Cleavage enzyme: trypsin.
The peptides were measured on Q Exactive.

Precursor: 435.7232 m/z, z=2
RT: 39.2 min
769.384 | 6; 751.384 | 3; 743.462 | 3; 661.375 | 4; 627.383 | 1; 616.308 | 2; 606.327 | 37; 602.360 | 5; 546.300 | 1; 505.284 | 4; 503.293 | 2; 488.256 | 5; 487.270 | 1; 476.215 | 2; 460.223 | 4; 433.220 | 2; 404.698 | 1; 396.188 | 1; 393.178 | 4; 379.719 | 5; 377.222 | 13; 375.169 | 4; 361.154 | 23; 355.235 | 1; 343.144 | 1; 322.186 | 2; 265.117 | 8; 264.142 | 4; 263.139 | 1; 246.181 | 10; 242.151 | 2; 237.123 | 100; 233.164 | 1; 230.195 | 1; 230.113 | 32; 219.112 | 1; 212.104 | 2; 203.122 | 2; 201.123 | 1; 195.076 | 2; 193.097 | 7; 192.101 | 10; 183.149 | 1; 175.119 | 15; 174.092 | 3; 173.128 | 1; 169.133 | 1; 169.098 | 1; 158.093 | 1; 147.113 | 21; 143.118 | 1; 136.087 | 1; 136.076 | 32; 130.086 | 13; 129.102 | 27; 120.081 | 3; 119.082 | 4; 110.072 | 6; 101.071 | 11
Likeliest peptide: TYTQMVK (confidence 99%)
Theoretical neutral mass: 869.4317 Da
Error: +0.2 ppm
Intensity explained: 78%
Cleavages seen: 6 of 6
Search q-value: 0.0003
Assignments:
769.384 | 6 (y6); 751.384 | 3 (y6-H2O); 743.462 | 3 (?); 661.375 | 4 (?); 627.383 | 1 (?); 616.308 | 2 (?); 606.327 | 37 (y5); 602.360 | 5 (?); 546.300 | 1 (?); 505.284 | 4 (y4); 503.293 | 2 (?); 488.256 | 5 (y4-NH3); 487.270 | 1 (y4-H2O); 476.215 | 2 (b4-H2O); 460.223 | 4 (internal-TQMV); 433.220 | 2 (?); 404.698 | 1 (?); 396.188 | 1 (?); 393.178 | 4 (internal-YTQ); 379.719 | 5 (?); 377.222 | 13 (y3); 375.169 | 4 (internal-YTQ-H2O); 361.154 | 23 (internal-TQM); 355.235 | 1 (?); 343.144 | 1 (internal-TQM-H2O); 322.186 | 2 (?); 265.117 | 8 (b2); 264.142 | 4 (?); 263.139 | 1 (?); 246.181 | 10 (y2); 242.151 | 2 (?); 237.123 | 100 (a2); 233.164 | 1 (?); 230.195 | 1 (?); 230.113 | 32 (internal-TQ); 219.112 | 1 (?); 212.104 | 2 (internal-TQ-H2O); 203.122 | 2 (?); 201.123 | 1 (?); 195.076 | 2 (?); 193.097 | 7 (?); 192.101 | 10 (?); 183.149 | 1 (?); 175.119 | 15 (?); 174.092 | 3 (?); 173.128 | 1 (?); 169.133 | 1 (?); 169.098 | 1 (?); 158.093 | 1 (?); 147.113 | 21 (y1); 143.118 | 1 (?); 136.087 | 1 (?); 136.076 | 32 (imm. Y); 130.086 | 13 (y1-NH3); 129.102 | 27 (y1-H2O); 120.081 | 3 (?); 119.082 | 4 (?); 110.072 | 6 (?); 101.071 | 11 (imm. Q)